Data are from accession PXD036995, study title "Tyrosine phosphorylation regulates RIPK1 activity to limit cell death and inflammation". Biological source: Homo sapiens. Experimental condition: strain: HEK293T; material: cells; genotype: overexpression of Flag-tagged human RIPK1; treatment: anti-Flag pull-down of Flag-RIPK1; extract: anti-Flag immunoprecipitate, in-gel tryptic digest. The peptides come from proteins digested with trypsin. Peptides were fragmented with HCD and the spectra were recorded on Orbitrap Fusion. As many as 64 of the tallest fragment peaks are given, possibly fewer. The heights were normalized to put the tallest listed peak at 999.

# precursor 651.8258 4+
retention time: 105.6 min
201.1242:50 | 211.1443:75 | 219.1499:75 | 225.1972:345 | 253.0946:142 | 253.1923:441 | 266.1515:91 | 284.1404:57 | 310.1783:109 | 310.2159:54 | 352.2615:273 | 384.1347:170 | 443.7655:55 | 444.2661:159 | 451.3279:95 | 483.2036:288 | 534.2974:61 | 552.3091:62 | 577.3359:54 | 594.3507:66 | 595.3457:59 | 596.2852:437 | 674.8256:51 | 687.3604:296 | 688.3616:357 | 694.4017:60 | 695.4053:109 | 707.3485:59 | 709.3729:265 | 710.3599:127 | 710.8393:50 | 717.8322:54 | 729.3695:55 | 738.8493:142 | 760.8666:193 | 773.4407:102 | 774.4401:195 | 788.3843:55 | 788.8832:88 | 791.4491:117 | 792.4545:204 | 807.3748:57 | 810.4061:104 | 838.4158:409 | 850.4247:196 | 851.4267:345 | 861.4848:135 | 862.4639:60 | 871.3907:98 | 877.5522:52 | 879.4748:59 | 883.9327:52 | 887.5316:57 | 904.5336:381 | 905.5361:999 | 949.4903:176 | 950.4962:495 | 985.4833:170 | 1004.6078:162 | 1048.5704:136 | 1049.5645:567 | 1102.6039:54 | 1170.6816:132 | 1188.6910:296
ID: unidentified
Observed mass: 2603.274 Da